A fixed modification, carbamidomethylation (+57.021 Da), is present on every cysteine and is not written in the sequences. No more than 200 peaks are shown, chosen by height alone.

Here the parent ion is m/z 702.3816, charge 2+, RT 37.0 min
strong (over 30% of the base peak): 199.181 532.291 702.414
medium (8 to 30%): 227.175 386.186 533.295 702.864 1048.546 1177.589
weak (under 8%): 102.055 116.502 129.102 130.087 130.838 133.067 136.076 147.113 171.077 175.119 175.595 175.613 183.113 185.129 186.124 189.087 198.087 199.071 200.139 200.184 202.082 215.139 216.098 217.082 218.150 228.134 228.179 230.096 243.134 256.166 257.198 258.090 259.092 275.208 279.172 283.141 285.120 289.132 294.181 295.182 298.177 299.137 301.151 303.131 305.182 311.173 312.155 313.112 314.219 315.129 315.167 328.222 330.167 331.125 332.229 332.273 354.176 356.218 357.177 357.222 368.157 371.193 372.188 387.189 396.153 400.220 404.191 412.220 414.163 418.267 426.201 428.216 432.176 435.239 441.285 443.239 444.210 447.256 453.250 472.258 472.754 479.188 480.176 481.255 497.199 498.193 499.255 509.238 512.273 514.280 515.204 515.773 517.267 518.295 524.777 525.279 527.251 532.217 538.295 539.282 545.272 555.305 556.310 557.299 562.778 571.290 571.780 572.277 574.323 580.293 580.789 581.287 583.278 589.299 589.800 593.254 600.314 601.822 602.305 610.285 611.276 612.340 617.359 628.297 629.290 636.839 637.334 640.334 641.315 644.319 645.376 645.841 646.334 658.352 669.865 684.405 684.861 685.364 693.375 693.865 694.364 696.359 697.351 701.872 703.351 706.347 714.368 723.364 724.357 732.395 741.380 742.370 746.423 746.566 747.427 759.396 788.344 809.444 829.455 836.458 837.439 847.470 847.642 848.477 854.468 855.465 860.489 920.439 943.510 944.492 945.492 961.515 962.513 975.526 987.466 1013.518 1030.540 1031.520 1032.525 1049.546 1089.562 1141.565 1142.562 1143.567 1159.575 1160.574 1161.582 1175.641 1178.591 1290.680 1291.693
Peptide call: LIESNTTIPCKK - confident
Elemental formula: C60H106N16O20S | Theoretical neutral mass: 1402.7490 Da | Precursor mass error: -0.3 ppm | Bond coverage: 11 of 11 | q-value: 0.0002 | Source protein: Chaperone protein DnaK (dnaK, D8DYF6) | Protein positions: 406-417 | Organism: Segatella baroniae | Stretches of unproven order: none
Explained peaks: 147.113 y1 +K, 275.208 y2 +K, 435.239 y3 +C, 532.291 y4 +P, 645.376 y5 +I, 746.423 y6 +T, 847.470 y7 +T, 961.515 y8 +N, 481.255 y8++, 1048.546 y9 +S, 524.777 y9++, 1177.589 y10 +E, 589.299 y10++, 1290.680 y11 +I, 645.841 y11++, 227.175 b2 +LI, 356.218 b3 +E, 557.299 b5 +SN, 759.396 b7 +TT, 129.102 y1-H2O, 130.087 y1-NH3, 257.198 y2-H2O, 514.280 y4-H2O, 829.455 y7-H2O, 943.510 y8-H2O, 944.492 y8-NH3, 472.258 y8-H2O++, 1030.540 y9-H2O, 1031.520 y9-NH3, 515.773 y9-H2O++, 1159.575 y10-H2O, 580.293 y10-H2O++, 636.839 y11-H2O++, 539.282 b5-H2O, 640.334 b6-H2O, 641.315 b6-NH3, 741.380 b7-H2O, 742.370 b7-NH3, 854.468 b8-H2O, 199.181 a2, 328.222 a3, 693.375 precursor-H2O++, 693.865 precursor-NH3++, 189.087 internal ES-CO, 198.087 internal NT-H2O, 199.071 internal ES-H2O, 202.082 internal SN, 215.139 internal TI, 216.098 internal NT, 217.082 internal ES, 230.096 internal PC-CO, 243.134 internal IE, 258.090 internal PC, 285.120 internal SNT-H2O, 289.132 internal CK, 303.131 internal SNT, 312.155 internal IES-H2O, 313.112 internal ESN-H2O, 330.167 internal IES, 331.125 internal ESN, 386.186 internal PCK, 432.176 internal ESNT, 444.210 internal IESN, 102.055 E immonium, 200.184 a2 M+1, 228.179 b2 M+1, 259.092 internal PC M+1, 357.222 b3 M+1, 387.189 internal PCK M+1, 525.279 y9++ M+1, 533.295 y4 M+1, 580.789 y10-H2O++ M+1, 581.287 y10-H2O++ M+2, 589.800 y10++ M+1, 694.364 precursor-NH3++ M+1, 747.427 y6 M+1, 848.477 y7 M+1, 855.465 b8-H2O M+1, 945.492 y8-NH3 M+1, 962.513 y8 M+1, 1032.525 y9-NH3 M+1, 1049.546 y9 M+1, 1160.574 y10-H2O M+1, 1161.582 y10-H2O M+2, 1178.591 y10 M+1, 1291.693 y11 M+1
Probable second peptide in the scan: SDLNDKDAQLSAK (2+), giving 218.150 y2, 305.182 y3, 418.267 y4, 617.359 y6, 788.344 b7, 860.489 y8

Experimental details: The sample originates from Segatella baroniae B14. Sample conditions: strain: B14; material: cells; medium: M2-B. The proteins were cleaved with trypsin. These are HCD spectra acquired on Q Exactive HF.